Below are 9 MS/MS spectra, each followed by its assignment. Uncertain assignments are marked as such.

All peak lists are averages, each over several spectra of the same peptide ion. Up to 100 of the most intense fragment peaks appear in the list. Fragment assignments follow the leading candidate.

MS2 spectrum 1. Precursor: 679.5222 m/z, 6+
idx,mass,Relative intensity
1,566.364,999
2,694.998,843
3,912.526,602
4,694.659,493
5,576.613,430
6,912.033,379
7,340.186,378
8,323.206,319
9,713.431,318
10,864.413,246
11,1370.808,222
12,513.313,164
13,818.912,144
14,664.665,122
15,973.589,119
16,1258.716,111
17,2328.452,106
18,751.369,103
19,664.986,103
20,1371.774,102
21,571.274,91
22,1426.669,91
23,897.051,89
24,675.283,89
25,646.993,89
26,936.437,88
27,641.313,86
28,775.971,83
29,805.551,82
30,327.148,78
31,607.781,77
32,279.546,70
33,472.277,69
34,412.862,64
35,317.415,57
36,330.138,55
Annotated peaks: 566.364: y(5) | 713.431: y(6) +F | 973.589: y(8) +FL | 912.033: y(17)++ | 513.313: b(4) | 864.413: b(14)++ | 576.613: b(14)+++ | 641.313: b(16)+++ +PP | 694.659: b(17)+++ +C(+57.02) | 323.206: PPK internal | 340.186: PEL internal | 694.998: b(17)+++ M+1 | 912.526: y(17)++ M+1
Call: KRVEPKSC(+57.02)DKTHTC(+57.02)PPC(+57.02)PAPELLGGPSVFLFPPKPK - highly likely
Modified residues: carbamidomethylation on C8, carbamidomethylation on C14 and carbamidomethylation on C17
Backbone bonds with an ion: 8 of 35

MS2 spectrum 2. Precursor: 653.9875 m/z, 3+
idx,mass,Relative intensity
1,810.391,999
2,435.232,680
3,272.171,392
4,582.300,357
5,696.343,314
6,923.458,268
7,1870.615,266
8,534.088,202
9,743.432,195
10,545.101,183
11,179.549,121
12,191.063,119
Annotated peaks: 272.171: y(2) +PR | 435.232: y(3) +Y | 582.300: y(4) +F | 696.343: y(5) +N | 810.391: y(6) +N | 923.458: y(7) +L
Call: S(+162.05)GTASVVC(+57.02)LLNNFYPR - highly likely
Modified residues: a hexose on S1 and carbamidomethylation on C8
Backbone bonds with an ion: 6 of 15

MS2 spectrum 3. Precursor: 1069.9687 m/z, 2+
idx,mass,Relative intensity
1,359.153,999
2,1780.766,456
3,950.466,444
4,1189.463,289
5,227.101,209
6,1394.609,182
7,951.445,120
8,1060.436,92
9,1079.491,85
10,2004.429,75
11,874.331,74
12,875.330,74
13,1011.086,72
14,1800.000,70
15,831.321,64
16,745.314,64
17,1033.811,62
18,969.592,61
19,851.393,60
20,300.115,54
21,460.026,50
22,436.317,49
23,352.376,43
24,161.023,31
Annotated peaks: 359.153: y(3) +PEN | 745.314: y(7) | 874.331: y(8) +E | 1060.436: y(9) +W | 1189.463: y(10) +E | 851.393: b(8) | 950.466: b(9) +V | 1079.491: b(10) +E | 1394.609: b(12) +WE | 1780.766: b(16) | 227.101: PE internal | 300.115: PSD internal | 875.330: y(8) M+1
Call: GFYPSDIAVEWESNGQPEN - highly likely
Modified residues: none
Backbone bonds with an ion: 6 of 18

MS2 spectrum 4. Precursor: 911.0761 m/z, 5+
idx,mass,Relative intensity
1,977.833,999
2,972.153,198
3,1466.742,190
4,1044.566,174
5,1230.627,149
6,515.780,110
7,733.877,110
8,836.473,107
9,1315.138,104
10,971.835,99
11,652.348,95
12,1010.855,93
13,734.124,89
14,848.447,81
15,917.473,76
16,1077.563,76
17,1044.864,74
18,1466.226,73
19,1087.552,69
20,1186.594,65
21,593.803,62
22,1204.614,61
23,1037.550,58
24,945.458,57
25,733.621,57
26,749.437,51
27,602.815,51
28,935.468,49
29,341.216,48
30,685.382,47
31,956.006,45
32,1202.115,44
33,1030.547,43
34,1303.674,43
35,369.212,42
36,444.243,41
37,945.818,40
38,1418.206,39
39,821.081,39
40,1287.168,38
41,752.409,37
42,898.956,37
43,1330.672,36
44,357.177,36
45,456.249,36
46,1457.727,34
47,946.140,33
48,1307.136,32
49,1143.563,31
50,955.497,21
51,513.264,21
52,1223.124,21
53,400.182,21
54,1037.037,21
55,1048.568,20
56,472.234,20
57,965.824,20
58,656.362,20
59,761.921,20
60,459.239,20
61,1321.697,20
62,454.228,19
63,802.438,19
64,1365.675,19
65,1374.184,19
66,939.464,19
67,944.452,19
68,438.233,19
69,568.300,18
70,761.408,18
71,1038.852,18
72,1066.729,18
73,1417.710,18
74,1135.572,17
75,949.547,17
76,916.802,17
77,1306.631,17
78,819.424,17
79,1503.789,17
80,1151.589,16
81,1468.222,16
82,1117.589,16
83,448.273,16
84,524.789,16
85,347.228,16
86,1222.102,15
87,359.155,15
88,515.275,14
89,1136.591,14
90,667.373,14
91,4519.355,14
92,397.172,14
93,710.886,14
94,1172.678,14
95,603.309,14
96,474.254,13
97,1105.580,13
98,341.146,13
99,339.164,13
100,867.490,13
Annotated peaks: 474.254: y(8)++ | 1044.566: y(9) +P | 1172.678: y(10) +K | 761.921: y(13)++ +VNH | 898.956: y(15)++ +C(+57.02)N | 955.497: y(16)++ +I | 1037.037: y(17)++ +Y | 1087.552: y(18)++ +T | 1151.589: y(19)++ +Q | 1202.115: y(20)++ +T | 1230.627: y(21)++ +G | 1287.168: y(22)++ +L | 1330.672: y(23)++ +S | 1374.184: y(24)++ +S | 1417.710: y(25)++ +S | 945.458: y(25)+++ | 1466.226: y(26)++ +P | 977.833: y(26)+++ | 1010.855: y(27)+++ +V | 1077.563: y(29)+++ +VT | 341.216: b(3) +VLQ | 515.275: b(5) +SS | 685.382: b(7) +GL | 848.447: b(8) +Y | 935.468: b(9) +S | 1048.568: b(10) +L | 1135.572: b(11) +S | 1321.697: b(13) +SV | 1222.102: y(21)-NH3++ | 1365.675: y(24)-NH3++ | 1457.727: y(26)-NH3++ | 667.373: b(7)-H2O | 917.473: b(9)-H2O | 1030.547: b(10)-H2O | 1117.589: b(11)-H2O | 1204.614: b(12)-H2O | 1303.674: b(13)-H2O | 1503.789: b(15)-H2O | 359.155: PSSS internal | 400.182: PSNT internal | 444.243: TKVD internal | 472.234: PSSSL internal | 956.006: y(16)++ M+1 | 1136.591: b(11) M+1 | 1418.206: y(25)++ M+1 | 1466.742: y(26)++ M+1
Call: VLQSSGLYSLSSVVTVPSSSLGTQTYIC(+57.02)NVNHKPSNTKVDKR - almost certain
Modified residues: carbamidomethylation on C28
Backbone bonds with an ion: 25 of 41

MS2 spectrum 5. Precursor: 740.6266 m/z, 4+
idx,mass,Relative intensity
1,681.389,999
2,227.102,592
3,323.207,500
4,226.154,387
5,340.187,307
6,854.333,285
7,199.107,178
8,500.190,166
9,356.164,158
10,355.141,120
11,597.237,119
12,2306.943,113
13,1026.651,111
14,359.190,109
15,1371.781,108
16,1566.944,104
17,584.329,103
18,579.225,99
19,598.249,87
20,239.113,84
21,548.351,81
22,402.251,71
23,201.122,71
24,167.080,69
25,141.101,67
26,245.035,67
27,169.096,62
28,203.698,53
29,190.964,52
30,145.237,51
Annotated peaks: 359.190: y(3) +PKD | 584.329: y(5) +PK | 681.389: y(6) +P | 1371.781: y(12) | 239.113: b(2) +TH | 500.190: b(4) +TC(+57.02) | 597.237: b(5) +P | 854.333: b(7) +PC(+57.02) | 579.225: b(5)-H2O | 323.207: PPK internal | 340.187: PEL internal | 355.141: C(+57.02)PP internal | 548.351: PPKPK internal | 598.249: b(5) M+1
Call: THTC(+57.02)PPC(+57.02)PAPELLGGPSVFLFPPKPKD - highly likely
Modified residues: carbamidomethylation on C4 and carbamidomethylation on C7
Backbone bonds with an ion: 8 of 26

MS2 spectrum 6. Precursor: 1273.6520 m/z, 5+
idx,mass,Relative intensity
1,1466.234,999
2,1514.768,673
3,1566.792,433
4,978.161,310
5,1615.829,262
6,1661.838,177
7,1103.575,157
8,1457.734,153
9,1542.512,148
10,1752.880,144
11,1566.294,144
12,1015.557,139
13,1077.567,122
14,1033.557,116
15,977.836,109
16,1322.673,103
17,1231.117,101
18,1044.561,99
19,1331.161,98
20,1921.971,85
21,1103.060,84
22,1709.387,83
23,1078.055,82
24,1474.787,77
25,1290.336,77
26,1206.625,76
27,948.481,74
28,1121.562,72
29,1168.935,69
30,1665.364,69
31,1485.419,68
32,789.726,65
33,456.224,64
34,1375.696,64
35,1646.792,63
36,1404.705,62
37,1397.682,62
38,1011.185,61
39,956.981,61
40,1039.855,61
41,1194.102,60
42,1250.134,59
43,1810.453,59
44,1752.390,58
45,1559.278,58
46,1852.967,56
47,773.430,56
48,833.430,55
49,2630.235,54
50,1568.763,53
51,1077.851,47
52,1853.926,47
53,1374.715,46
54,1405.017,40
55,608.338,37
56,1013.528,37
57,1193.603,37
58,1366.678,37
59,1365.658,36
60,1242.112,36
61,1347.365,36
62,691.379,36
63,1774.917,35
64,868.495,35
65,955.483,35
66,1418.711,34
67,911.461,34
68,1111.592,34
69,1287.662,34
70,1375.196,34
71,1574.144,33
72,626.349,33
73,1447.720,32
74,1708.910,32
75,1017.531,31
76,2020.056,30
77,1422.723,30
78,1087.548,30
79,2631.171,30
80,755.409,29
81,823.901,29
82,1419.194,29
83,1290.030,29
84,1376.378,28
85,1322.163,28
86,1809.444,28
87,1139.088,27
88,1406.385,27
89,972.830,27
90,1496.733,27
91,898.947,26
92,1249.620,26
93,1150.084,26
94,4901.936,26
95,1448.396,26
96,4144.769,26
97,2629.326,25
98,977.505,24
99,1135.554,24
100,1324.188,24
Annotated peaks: 1044.561: y(9) | 898.947: y(15)++ | 955.483: y(16)++ +I | 1087.548: y(18)++ +TY | 1466.234: y(26)++ | 977.836: y(26)+++ | 1566.294: y(28)++ +TV | 1615.829: y(29)++ +V | 1665.364: y(30)++ +V | 1708.910: y(31)++ +S | 1752.390: y(32)++ +S | 1017.531: b(10) | 1397.682: b(14) | 956.981: b(19)++ | 1013.528: b(20)++ +L | 1077.567: b(21)++ +Q | 1249.620: b(25)++ | 1331.161: b(26)++ +Y | 1374.715: b(27)++ +S | 1474.787: b(29)++ +LS | 1809.444: b(36)++ | 1852.967: b(37)++ +S | 1193.603: y(20)-NH3++ | 1457.734: y(26)-NH3++ | 456.224: b(4)-H2O | 948.481: b(19)-NH3++ | 1322.163: b(26)-H2O++ | 1322.673: b(26)-NH3++ | 1365.658: b(27)-H2O++ | 1422.723: b(28)-NH3++ | 1559.278: b(31)-NH3++ | 978.161: y(26)+++ M+1 | 1078.055: b(21)++ M+1 | 1194.102: y(20)-NH3++ M+1 | 1250.134: b(25)++ M+1 | 1375.196: b(27)++ M+1 | 1375.696: b(27)++ M+2 | 1566.792: y(28)++ M+1 | 1709.387: y(31)++ M+1 | 1752.880: y(32)++ M+1
Call: TVSWNSGALTSGVHTFPAVLQSSGLYSLSSVVTVPSSSLGTQTYIC(+57.02)NVNHKPSNTKVDKR - highly likely
Modified residues: carbamidomethylation on C46
Backbone bonds with an ion: 20 of 59

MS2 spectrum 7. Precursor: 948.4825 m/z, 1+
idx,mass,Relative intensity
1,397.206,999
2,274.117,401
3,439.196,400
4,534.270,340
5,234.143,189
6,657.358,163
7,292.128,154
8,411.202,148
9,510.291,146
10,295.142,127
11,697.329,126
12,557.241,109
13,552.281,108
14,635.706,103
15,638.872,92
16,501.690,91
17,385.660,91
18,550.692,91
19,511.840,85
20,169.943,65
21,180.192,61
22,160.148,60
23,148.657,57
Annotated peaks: 234.143: y(2) +SK | 397.206: y(3) +Y | 510.291: y(4) +L | 657.358: y(5) +F | 292.128: b(3) +GSF | 439.196: b(4) +F | 552.281: b(5) +L | 534.270: b(5)-H2O | 697.329: b(6)-H2O | 411.202: a(4) | 295.142: FF internal
Call: GSFFLYSK - almost certain
Modified residues: none
Backbone bonds with an ion: 4 of 7

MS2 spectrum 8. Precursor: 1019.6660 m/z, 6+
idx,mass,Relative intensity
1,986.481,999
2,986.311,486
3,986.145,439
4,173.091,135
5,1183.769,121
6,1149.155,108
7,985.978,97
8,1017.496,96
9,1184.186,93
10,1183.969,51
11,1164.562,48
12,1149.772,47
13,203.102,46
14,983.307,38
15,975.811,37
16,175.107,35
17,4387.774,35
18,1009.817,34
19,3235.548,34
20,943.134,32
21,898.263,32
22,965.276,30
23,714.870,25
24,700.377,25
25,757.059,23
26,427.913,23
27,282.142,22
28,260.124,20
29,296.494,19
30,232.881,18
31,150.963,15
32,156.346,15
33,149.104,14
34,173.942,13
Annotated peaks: 173.091: y(2) +PG | 260.124: y(3) +S | 985.978: y(52)^6 | 203.102: b(2) +TT | 282.142: b(3)-H2O | 175.107: a(2) | 986.145: y(52)^6 M+1 | 986.311: y(52)^6 M+2 | 986.481: y(52)^6 M+3
Call: TTPPVLDSDGSFFLYSKLTVDKSRWQQGNVFSC(+57.02)SVM(+15.99)HEALHNHYTQKSLSLSPG - less likely; alternatively TTPPVLDSDGSFFLYSKLTVDKSRW(+15.99)QQGNVFSC(+57.02)SVMHEALHNHYTQKSLSLSPG - less likely; alternatively TTPPVLDSDGSFFLYSKLTVDKSRWQQGNVFSC(+57.02)SVMH(+15.99)EALHNHYTQKSLSLSPG - less likely; alternatively TTPPVLDSDGSFFLYSKLTVDKSRWQQGNVFSC(+57.02)SVMHEALH(+15.99)NHYTQKSLSLSPG - less likely

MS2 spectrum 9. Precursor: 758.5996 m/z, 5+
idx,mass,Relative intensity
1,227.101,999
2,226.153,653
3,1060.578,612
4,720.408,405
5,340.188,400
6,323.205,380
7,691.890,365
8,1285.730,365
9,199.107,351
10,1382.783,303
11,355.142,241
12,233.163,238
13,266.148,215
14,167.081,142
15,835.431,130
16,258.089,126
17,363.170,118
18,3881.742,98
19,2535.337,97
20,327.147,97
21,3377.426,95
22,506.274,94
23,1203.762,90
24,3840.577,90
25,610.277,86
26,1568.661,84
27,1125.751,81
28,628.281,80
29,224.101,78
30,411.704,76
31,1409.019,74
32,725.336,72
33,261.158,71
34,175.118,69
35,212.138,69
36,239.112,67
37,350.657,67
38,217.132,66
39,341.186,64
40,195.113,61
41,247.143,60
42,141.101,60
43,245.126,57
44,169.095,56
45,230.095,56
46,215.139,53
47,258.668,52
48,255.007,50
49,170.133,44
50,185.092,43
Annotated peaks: 175.118: y(1) +R | 506.274: y(4) +MIS | 720.408: y(6) +TL | 835.431: y(7) +D | 1060.578: y(9) +PK | 1285.730: y(11) +PK | 1382.783: y(12) +P | 691.890: y(12)++ | 628.281: b(5) | 725.336: b(6) +P | 363.170: b(6)++ | 411.704: b(7)++ +P | 245.126: y(2)-NH3 | 212.138: b(2)-H2O | 610.277: b(5)-H2O | 266.148: PAP internal | 323.205: PPK internal | 340.188: PEL internal | 341.186: PKD internal | 355.142: C(+57.02)PP internal
Call: KTHTC(+57.02)PPC(+57.02)PAPELLGGPSVFLFPPKPKDTLMISR - highly likely
Modified residues: carbamidomethylation on C5 and carbamidomethylation on C8
Backbone bonds with an ion: 10 of 33

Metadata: Fragmentation was carried out by HCD.